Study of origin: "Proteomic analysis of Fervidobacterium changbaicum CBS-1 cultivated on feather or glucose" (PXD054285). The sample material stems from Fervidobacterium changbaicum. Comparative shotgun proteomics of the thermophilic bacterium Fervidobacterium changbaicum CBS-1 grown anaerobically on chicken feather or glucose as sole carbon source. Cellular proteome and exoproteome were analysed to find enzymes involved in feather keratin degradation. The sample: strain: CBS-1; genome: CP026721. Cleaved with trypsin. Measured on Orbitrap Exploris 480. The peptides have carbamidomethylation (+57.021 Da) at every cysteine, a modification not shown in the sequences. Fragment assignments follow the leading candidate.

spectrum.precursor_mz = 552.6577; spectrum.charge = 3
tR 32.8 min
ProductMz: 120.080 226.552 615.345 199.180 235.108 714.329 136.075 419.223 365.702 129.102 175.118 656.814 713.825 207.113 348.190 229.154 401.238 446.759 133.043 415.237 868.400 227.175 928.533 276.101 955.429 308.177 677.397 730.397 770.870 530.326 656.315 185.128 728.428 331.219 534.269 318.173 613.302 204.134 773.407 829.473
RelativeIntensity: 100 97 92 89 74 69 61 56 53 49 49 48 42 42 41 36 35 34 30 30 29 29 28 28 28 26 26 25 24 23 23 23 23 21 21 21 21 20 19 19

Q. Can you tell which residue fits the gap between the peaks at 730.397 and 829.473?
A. Delta = 99.076; match: valine (V) (residue mass 99.068).

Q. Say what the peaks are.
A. y2 at 204.134, y3 at 318.173, y4 at 419.223, y6 at 615.345, y6^2 at 308.177, y7 at 728.428, b2 at 227.175, b6 at 730.397, b6^2 at 365.702, b7 at 829.473, b7^2 at 415.237, b8 at 928.533, y1-H2O at 129.102, a2 at 199.180

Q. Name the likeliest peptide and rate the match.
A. ILTHHQVVLPVTNGK, firm, 99%

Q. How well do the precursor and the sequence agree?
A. Against the calculated m/z of 552.6579, the error is -0.4 ppm.

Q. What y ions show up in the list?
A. y2, y3, y4, y6 and y7.

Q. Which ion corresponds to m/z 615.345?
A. Identity of m/z 615.345: y6 - the last 6 residues (PVTNGK), charge 1+.